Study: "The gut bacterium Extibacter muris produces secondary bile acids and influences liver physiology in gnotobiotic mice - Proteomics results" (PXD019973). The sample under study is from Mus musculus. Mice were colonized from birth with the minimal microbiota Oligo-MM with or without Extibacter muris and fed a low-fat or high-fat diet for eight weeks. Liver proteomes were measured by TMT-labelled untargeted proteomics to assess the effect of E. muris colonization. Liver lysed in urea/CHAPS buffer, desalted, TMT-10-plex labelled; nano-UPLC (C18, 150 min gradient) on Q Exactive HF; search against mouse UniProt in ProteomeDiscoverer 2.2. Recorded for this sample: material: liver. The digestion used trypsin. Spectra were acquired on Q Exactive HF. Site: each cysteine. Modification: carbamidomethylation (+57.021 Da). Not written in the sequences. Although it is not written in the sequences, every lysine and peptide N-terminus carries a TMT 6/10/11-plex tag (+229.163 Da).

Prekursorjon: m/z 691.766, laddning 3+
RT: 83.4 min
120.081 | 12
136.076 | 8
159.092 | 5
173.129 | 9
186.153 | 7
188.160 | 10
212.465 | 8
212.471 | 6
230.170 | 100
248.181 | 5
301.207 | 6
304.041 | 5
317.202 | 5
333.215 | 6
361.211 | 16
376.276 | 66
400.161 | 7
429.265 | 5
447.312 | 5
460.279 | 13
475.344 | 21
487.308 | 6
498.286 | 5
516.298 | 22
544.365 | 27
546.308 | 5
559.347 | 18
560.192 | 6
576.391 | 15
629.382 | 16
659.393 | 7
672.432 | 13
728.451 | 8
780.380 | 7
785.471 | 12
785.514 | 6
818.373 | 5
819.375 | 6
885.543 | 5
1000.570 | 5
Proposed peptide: MVVLLCNLKPAK, 99%
Modified residues: only the fixed ones; Chemical formula: C86[13C]12H172N19[15N]3O21S2; Theoretical neutral mass: 2072.2822 Da; Matched intensity: 52%; Cleavages seen: 8 of 11; Protein: Aminoacyl tRNA synthase complex-interacting multifunctional protein 1 (Aimp1, P31230)
Annotated peaks: 230.170 = cleaved tag, 333.215 = a1, 361.211 = b1, 376.276 = y1, 447.312 = y2, 460.279 = b2, 544.365 = y3, 559.347 = b3, 672.432 = b4, 785.514 = b5